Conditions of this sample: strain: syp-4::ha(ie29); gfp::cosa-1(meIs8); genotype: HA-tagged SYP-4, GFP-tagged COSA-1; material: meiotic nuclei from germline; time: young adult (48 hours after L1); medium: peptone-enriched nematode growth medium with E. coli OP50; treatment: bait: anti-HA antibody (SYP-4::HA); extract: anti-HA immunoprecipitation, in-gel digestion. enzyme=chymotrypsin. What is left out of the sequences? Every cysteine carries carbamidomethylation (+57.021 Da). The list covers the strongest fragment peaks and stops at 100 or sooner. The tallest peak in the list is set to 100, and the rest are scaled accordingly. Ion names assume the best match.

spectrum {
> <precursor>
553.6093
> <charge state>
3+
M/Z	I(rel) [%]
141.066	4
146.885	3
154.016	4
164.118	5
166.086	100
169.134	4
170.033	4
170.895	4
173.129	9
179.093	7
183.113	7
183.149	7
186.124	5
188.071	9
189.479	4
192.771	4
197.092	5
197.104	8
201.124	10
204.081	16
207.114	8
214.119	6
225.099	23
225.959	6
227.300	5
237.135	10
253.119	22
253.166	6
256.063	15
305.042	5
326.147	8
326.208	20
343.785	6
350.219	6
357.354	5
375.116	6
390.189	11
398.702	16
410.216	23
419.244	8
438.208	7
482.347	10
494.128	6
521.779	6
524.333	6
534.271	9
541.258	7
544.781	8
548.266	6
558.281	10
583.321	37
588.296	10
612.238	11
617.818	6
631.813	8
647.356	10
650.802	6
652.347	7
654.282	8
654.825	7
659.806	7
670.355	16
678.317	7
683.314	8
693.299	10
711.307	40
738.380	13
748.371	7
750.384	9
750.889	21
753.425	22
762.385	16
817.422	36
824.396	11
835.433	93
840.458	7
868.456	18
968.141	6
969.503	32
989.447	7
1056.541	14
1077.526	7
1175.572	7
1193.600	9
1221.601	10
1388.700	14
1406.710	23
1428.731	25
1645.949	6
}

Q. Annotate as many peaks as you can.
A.
166.086,y1
253.119,y2
738.380,y6
835.433,y7
1221.601,y11
214.119,b2
438.208,b4
654.282,b6
711.307,b7
824.396,b8
1406.710,b13
817.422,y7-H2O
197.092,b2-NH3
693.299,b7-H2O
1388.700,b13-H2O
186.124,a2
410.216,a4
683.314,a7
326.147,int(SHT)
583.321,int(PRITD)
670.355,int(PRITDS)

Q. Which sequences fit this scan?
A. VNSHTDGIPRITDSF - 0.99

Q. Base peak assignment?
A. At m/z 166.086: y1, corresponding to the last residue (F), charge 1+.

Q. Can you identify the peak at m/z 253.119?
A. m/z 253.119: y2, the last 2 residues (SF), charge 1+.